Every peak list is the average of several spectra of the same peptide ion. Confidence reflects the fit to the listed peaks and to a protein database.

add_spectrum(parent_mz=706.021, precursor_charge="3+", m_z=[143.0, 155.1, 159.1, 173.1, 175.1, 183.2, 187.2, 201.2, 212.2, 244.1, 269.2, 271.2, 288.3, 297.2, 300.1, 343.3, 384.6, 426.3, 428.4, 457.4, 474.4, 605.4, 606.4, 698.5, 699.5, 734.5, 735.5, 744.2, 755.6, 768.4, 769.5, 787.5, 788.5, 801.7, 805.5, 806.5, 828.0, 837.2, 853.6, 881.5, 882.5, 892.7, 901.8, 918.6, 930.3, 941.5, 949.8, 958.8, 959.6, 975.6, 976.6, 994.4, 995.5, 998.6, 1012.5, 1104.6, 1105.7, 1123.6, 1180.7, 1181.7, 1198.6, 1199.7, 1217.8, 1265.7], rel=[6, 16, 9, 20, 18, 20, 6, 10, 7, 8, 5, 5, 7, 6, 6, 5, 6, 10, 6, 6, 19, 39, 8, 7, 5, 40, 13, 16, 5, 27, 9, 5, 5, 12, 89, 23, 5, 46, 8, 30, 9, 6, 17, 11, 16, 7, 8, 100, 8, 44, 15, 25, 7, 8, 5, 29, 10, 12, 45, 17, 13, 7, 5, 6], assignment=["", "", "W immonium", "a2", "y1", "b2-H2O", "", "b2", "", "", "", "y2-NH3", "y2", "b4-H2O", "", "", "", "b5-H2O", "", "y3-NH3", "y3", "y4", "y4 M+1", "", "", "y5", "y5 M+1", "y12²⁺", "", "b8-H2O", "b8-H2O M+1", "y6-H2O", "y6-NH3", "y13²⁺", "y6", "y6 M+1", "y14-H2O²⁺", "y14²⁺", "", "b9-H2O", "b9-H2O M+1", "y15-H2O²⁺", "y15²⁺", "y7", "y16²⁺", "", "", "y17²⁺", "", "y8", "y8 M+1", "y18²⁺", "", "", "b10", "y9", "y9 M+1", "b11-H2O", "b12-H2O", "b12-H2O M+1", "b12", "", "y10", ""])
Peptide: EAGGEADRILEGIAEMWLR [high]
Formula: C91H146N26O30S; Calculated monoisotopic mass: 2115.0419 Da; Backbone bonds with an ion: 17 of 18

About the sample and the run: This sample is of Zea mays origin. The experiment used HCD for fragmentation. Expect fragment mass errors of up to 0.5 m/z.